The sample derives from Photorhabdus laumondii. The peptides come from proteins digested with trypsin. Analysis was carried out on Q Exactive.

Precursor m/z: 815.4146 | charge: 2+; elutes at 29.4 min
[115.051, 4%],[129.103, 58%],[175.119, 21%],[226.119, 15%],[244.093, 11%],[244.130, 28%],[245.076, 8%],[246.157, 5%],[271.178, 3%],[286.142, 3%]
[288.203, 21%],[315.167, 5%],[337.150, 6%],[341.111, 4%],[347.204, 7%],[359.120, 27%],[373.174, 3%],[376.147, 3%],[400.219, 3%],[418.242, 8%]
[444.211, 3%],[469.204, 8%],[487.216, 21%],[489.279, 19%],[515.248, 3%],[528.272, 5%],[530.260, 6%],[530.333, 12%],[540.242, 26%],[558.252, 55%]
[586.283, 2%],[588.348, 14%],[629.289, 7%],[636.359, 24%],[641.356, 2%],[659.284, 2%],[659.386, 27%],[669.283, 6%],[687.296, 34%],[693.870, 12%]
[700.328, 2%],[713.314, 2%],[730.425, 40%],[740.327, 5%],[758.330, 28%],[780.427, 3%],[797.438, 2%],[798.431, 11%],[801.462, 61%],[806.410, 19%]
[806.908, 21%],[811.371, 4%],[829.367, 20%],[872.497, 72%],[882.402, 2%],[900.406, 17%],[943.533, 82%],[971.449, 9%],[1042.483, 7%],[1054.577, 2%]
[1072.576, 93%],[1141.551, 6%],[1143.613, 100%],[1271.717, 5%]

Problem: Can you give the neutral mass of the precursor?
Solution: Computed: 1628.815 Da. Method: (m/z − 1.00728) × 2.

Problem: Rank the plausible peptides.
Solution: GGEDKAEAAAAAVAATAR (0.99)

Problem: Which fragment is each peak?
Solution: 115.051 b2 | 175.119 y1 | 244.093 b3 | 244.130 DK internal | 245.076 ED internal | 246.157 y2 | 315.167 DKA internal | 341.111 b4-H2O | 347.204 y3 | 359.120 b4 | 373.174 EDK internal | 400.219 KAEA internal | 418.242 y4 | 444.211 EDKA internal | 469.204 b5-H2O | 487.216 b5 | 489.279 y5 | 530.260 a6 | 540.242 b6-H2O | 558.252 b6 | 588.348 y6 | 636.359 y14++ | 659.386 y7 | 669.283 b7-H2O | 687.296 b7 | 693.870 y15++ | 730.425 y8 | 740.327 b8-H2O | 758.330 b8 | 801.462 y9 | 806.410 parent-H2O++ | 806.908 parent-NH3++ | 829.367 b9 | 872.497 y10 | 882.402 b10-H2O | 900.406 b10 | 943.533 y11 | 971.449 b11 | 1042.483 b12 | 1072.576 y12 | 1141.551 b13 | 1143.613 y13 | 1271.717 y14

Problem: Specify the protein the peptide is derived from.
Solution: Killer protein of pyocin s3 (GPY51_16160, A0A6L9JUP4), residues 208 to 225.

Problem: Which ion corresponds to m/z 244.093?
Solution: That's b3 at m/z 244.093, in other words the first 3 residues (GGE), charge 1+.

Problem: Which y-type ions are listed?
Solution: y1, y2, y3, y4, y5, y6, y7, y8, y9, y10, y11, y12, y13, y14 and y15.

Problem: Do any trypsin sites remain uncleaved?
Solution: Yes, 1; the enzyme did not cut after K5.